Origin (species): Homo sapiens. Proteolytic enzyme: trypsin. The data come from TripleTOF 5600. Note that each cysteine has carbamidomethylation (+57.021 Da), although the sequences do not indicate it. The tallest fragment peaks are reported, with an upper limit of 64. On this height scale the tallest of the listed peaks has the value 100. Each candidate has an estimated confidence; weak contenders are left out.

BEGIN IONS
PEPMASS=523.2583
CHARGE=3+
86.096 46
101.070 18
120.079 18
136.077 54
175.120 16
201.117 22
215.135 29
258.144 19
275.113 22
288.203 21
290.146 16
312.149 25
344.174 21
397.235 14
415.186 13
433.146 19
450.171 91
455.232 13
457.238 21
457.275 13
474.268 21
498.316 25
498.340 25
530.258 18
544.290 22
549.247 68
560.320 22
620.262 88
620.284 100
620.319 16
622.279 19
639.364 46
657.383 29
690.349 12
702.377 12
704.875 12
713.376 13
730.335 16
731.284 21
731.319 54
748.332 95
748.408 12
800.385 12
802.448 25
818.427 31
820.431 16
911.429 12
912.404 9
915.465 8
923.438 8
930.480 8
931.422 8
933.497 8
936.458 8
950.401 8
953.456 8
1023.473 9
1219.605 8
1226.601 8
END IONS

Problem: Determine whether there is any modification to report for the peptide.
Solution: No, there is none to report.

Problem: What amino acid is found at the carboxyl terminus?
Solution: Residue: arginine (R).

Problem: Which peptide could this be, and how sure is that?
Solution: LTLESLYQAVCDR (confidence 0.99)

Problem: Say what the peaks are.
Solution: 86.10 [immonium L/I]; 101.07 [immonium Q]; 136.08 [immonium Y]; 175.12 [y1]; 215.14 [b2]; 290.15 [y2]; 433.15 [y3-NH3]; 450.17 [y3]; 544.29 [b5]; 549.25 [y4]; 620.28 [y5]; 639.36 [b6-H2O]; 657.38 [b6]; 730.34 [y6-H2O]; 731.32 [y6-NH3]; 748.33 [y6]; 802.45 [b7-H2O]; 820.43 [b7]; 930.48 [b8-H2O]

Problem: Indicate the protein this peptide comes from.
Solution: Ubiquitin carboxyl-terminal hydrolase 4 (USP4, Q13107), residues 614 to 626.

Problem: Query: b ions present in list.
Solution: b2, b5, b6 and b7.

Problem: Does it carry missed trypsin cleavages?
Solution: No.